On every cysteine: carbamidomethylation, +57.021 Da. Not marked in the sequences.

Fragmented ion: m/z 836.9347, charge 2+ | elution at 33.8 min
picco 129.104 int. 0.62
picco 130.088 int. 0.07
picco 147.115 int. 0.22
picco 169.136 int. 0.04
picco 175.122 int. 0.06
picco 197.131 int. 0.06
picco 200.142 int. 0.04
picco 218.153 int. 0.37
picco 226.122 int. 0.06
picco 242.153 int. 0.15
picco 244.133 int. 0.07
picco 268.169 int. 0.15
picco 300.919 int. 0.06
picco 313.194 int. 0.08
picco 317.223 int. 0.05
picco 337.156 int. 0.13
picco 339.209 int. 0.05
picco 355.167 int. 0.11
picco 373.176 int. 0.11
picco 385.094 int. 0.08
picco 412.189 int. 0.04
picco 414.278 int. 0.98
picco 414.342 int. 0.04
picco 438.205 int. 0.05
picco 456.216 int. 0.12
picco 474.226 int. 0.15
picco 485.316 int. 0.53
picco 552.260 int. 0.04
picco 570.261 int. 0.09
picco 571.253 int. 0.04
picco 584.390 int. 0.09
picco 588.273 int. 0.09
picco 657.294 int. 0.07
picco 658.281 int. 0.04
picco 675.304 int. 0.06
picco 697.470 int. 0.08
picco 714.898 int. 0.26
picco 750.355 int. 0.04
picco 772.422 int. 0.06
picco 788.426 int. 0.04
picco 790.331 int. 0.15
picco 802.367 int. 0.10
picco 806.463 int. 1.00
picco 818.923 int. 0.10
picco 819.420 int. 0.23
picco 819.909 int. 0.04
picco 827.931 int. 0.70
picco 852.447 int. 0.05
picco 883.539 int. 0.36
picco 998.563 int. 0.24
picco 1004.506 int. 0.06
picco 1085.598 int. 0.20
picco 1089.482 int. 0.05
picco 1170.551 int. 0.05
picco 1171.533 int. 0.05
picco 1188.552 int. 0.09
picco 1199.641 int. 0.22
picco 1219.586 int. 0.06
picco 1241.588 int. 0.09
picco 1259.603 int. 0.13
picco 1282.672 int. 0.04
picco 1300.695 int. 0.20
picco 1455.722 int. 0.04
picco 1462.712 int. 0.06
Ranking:
#1 EDKTNSN(+0.98)GEIVAPVAK (confidence 50%)
#2 EDKTNSN(+0.98)GELVAPVAK (confidence 50%)
Leucine and isoleucine cannot be told apart here.
What each peak is (first sequence):
414.278  y4
827.931  p-H2O++
129.104  y1-H2O
485.316  y5
218.153  y2
883.539  y9
714.898  y14++
998.563  y10
1199.641  y12
147.115  y1
1085.598  y11
1300.695  y13
474.226  b4
268.169  internal VAP
790.331  b7
1259.603  b12
456.216  b4-H2O
373.176  b3
355.167  b3-H2O
1241.588  b12-H2O
588.273  b5
584.390  y6
1188.552  b11
570.261  b5-H2O
697.470  y7
244.133  internal DK
130.088  y1-NH3
657.294  b6-H2O
772.422  y15++
675.304  b6
197.131  internal PV
1170.551  b11-H2O
317.223  y3
1171.533  b11-NH3
1089.482  b10
339.209  internal APVA
200.142  y2-H2O
1455.722  b14
1282.672  y13-H2O
169.136  internal PV-CO
658.281  b6-NH3

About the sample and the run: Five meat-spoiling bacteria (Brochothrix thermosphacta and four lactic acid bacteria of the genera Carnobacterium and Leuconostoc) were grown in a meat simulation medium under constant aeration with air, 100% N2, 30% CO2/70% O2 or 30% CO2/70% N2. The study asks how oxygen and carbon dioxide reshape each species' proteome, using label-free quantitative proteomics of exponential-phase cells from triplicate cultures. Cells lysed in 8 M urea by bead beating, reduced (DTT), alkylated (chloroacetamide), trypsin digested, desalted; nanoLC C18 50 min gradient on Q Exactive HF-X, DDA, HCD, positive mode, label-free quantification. The sample: material: bacterial cells; medium: meat simulation medium; time: exponential growth phase. The proteins had been digested by trypsin. Instrument: Q Exactive HF-X, HCD.